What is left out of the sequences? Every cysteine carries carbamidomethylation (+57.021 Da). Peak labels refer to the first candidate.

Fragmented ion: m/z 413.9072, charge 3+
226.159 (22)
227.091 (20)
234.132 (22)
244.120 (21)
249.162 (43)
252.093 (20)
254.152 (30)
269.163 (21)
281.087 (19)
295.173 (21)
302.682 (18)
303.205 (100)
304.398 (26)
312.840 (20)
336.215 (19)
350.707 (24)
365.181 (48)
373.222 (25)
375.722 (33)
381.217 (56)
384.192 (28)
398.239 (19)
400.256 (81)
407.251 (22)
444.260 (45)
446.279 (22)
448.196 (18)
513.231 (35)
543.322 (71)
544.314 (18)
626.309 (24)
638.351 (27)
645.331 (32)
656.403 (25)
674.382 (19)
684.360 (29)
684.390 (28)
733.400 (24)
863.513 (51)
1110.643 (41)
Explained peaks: 303.205 y3; 400.256 y4; 684.390 y7; 1110.643 y11; 398.239 y8-NH3++; 254.152 int. PGV
Leading candidate: ENALKGNLPGVK
Match confidence: good, 90%
Modifications: none; Elemental formula: C54H94N16O17; Error: +1.2 ppm; Bond coverage: 4 of 11; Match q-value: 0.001; Protein's organism: Saccharomyces cerevisiae; Neutral mass: 1238.700 Da

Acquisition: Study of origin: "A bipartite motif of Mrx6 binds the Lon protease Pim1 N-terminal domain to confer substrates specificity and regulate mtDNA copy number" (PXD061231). The origin of the sample is Saccharomyces cerevisiae. The study asks how the Pet20-domain protein Mrx6, with Pet20 and Mam33, regulates mitochondrial DNA copy number in budding yeast through the Lon protease Pim1. Mitochondrial proteomes and immunoprecipitates from wild-type and mutant strains were analysed by LC-MS/MS to find proteins stabilised when the Mrx6-Pim1 interaction is lost. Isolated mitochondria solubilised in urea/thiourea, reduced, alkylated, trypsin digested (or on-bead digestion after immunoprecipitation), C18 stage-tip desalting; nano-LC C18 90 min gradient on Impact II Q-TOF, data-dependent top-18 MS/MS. The sample: material: mitochondria. The peptides come from proteins digested with trypsin. The peptides were measured on impact II. Fragment m/z values are singly charged equivalents where a charge could be assigned, and as recorded otherwise.